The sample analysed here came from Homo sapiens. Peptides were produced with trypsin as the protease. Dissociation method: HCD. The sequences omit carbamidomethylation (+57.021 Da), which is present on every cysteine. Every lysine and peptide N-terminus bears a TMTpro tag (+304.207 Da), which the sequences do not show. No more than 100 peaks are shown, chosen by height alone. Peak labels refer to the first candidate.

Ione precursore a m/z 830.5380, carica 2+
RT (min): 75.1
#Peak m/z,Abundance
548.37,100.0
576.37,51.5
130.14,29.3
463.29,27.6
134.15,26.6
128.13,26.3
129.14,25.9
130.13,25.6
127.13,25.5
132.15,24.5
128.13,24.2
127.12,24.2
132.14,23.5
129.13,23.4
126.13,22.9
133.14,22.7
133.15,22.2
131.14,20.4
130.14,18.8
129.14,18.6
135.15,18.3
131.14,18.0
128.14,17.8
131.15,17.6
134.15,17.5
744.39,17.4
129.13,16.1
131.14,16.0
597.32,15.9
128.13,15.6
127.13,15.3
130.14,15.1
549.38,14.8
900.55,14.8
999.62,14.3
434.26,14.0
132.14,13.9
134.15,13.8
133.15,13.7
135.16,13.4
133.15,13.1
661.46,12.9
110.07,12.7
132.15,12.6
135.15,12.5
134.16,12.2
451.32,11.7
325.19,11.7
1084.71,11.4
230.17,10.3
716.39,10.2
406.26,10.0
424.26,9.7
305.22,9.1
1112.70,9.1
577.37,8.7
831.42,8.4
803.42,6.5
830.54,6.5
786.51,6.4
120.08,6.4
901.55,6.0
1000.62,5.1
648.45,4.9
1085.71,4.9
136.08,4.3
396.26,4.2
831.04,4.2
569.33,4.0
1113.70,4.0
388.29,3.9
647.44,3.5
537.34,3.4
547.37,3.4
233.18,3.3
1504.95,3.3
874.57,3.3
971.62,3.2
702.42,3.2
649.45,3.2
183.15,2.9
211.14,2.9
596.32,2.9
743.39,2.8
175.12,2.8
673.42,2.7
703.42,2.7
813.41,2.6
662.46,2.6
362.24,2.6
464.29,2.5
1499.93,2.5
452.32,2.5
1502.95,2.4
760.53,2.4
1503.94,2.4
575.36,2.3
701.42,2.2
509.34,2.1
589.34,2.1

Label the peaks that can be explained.
451.32: y1 +K, 548.37: y2 +P, 661.46: y3 +L, 760.53: y4 +V, 874.57: y5 +N, 1084.71: y7 +PL, 406.26: b1 +T, 463.29: b2 +G, 576.37: b3 +I, 673.42: b4 +P, 786.51: b5 +L, 900.55: b6 +N, 999.62: b7 +V, 1112.70: b8 +L, 971.62: a7, 830.54: p++, 183.15: IP-CO internal, 211.14: IP internal, 325.19: PLN internal, 424.26: PLNV internal, 537.34: PLNVL internal, 305.22: tag ion, 126.13: reporter ion, 127.12: reporter ion, 127.13: reporter ion, 127.13: reporter ion, 128.13: reporter ion, 128.13: reporter ion, 128.13: reporter ion, 128.14: reporter ion, 129.13: reporter ion, 129.13: reporter ion, 129.14: reporter ion, 129.14: reporter ion, 130.13: reporter ion, 130.14: reporter ion, 130.14: reporter ion, 130.14: reporter ion, 131.14: reporter ion, 131.14: reporter ion, 131.14: reporter ion, 131.15: reporter ion, 132.14: reporter ion, 132.14: reporter ion, 132.15: reporter ion, 132.15: reporter ion, 133.14: reporter ion, 133.15: reporter ion, 133.15: reporter ion, 133.15: reporter ion, 134.15: reporter ion, 134.15: reporter ion, 134.15: reporter ion, 134.16: reporter ion, 135.15: reporter ion, 135.15: reporter ion, 135.16: reporter ion, 452.32: y1 isotope, 464.29: b2 isotope, 549.38: y2 isotope, 577.37: b3 isotope, 662.46: y3 isotope, 831.04: p++ isotope, 901.55: b6 isotope, 1000.62: b7 isotope, 1085.71: y7 isotope, 1113.70: b8 isotope

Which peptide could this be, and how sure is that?
1. TGIPLNVLPK, probability 0.99